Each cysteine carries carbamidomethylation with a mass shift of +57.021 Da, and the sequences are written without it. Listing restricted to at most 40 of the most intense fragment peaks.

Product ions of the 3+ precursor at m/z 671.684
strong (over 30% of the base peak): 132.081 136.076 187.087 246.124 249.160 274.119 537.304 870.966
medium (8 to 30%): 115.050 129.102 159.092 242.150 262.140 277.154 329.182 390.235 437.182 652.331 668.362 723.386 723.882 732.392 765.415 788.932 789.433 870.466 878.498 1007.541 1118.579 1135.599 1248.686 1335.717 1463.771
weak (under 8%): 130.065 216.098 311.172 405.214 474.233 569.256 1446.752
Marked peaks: 262.140 [y2 +DK], 390.235 [y3 +K], 537.304 [y4 +F], 652.331 [y5 +D], 765.415 [y6 +L], 878.498 [y7 +L], 1007.541 [y8 +E], 1135.599 [y9 +Q], 1248.686 [y10 +L], 1335.717 [y11 +S], 668.362 [y11²⁺], 1463.771 [y12 +Q], 732.392 [y12²⁺], 788.932 [y13²⁺ +I], 870.466 [y14²⁺ +Y], 274.119 [b2 +SW], 437.182 [b3 +Y], 129.102 [y1-H2O], 1118.579 [y9-NH3], 1446.752 [y12-NH3], 723.386 [y12-H2O²⁺], 723.882 [y12-NH3²⁺], 246.124 [a2], 216.098 [int. QS], 242.150 [int. IQ], 249.160 [int. YI-CO], 277.154 [int. YI], 311.172 [int. IQS-H2O], 329.182 [int. IQS], 405.214 [int. YIQ], 136.076 [immonium Y], 159.092 [immonium W], 789.433 [y13²⁺ M+1], 870.966 [y14²⁺ M+1]
Candidate peptides:
1) SWYIQSLQELLDFKDK (confidence 0.99)
Calculated monoisotopic mass: 2012.0255 Da; Bond coverage: 13 of 15; Protein match: [Pyruvate dehydrogenase (acetyl-transferring)] kinase isozyme 1, mitochondrial (PDK1, Q15118); Organism: Homo sapiens; Measured neutral mass: 2012.030 Da; Order not fixed by the main ion series: S1-W2, D15-K16

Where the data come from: The sample analysed here came from Homo sapiens. The technique used to fragment the peptides was HCD.